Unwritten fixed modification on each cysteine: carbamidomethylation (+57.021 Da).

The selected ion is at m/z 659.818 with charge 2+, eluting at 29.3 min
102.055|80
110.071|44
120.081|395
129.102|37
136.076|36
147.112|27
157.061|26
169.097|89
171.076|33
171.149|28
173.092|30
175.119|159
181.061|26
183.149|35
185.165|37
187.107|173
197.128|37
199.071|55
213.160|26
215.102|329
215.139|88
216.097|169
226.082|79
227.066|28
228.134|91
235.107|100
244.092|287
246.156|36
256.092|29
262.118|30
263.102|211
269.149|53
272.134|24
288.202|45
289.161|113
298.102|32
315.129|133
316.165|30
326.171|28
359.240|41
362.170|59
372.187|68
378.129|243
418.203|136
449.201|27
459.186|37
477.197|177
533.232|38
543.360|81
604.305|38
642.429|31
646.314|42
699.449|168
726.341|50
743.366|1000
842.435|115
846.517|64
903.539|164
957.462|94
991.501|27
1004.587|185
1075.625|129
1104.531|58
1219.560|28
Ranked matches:
1) VDFN[Deamidated]VPLDENR: 0.99
Mods: deamidation on N4
Calculated mass: 1317.6201 Da
Explained intensity: 68%
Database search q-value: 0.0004
From protein: Phosphoglycerate kinase (pgk, A3DBQ0)
Position in protein: 23-33
Protein's organism: Acetivibrio thermocellus
Observed mass: 1317.621 Da
Peak annotations: y6 (743.366) | immonium F (120.081) | b2 (215.102) | EN internal (244.092) | DFN[Deamidated] internal (378.129) | DF internal (263.102) | b4 (477.197) | a2 (187.107) | EN-CO internal (216.097) | y1 (175.119) | y3 (418.203) | y7 (842.435) | y2 (289.161) | DF-CO internal (235.107) | y8 (957.462) | immonium E (102.055) | EN-H2O internal (226.082) | y6++ (372.187) | b3 (362.170) | y9 (1104.531) | y6-NH3 (726.341) | y5 (646.314) | y4 (533.232) | b4-H2O (459.186) | VP internal (197.128) | PLD internal (326.171) | y10 (1219.560) | a4 (449.201) | y2-NH3 (272.134)

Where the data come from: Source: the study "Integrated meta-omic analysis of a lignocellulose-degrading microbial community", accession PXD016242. Experimental condition: organism: SEM1b microbial consortium (Ruminiclostridium thermocellum, Coprothermobacter proteolyticus, Methanothermobacter thermautotrophicus and others); material: cells from culture; medium: spruce cellulose medium; time: 13 h. Peptides were produced with trypsin as the protease. Run on Q Exactive, fragmented with HCD.